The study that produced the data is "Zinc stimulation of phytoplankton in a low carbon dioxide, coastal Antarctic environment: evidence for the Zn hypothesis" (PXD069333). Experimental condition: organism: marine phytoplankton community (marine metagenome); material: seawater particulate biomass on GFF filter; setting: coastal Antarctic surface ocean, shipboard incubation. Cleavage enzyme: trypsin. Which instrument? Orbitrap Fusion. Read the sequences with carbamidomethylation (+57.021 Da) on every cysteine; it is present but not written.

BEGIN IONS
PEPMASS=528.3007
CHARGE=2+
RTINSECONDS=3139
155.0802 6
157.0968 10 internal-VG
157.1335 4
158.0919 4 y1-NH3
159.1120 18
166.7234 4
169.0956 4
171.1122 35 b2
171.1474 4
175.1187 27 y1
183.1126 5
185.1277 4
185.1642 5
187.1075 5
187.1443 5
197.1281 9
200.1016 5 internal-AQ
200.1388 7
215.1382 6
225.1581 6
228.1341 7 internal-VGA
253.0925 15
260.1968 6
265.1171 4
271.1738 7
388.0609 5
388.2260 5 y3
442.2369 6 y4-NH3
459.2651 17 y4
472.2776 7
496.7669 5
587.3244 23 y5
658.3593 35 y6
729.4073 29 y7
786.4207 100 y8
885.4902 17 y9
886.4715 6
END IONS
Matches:
- GLVGAAQANVR: 99%
PTMs: none | Elemental formula: C44H78N16O14 | Share of listed intensity explained: 68% | Measured neutral mass: 1054.587 Da | Residues the ladder does not order: G1-L2, N9-V10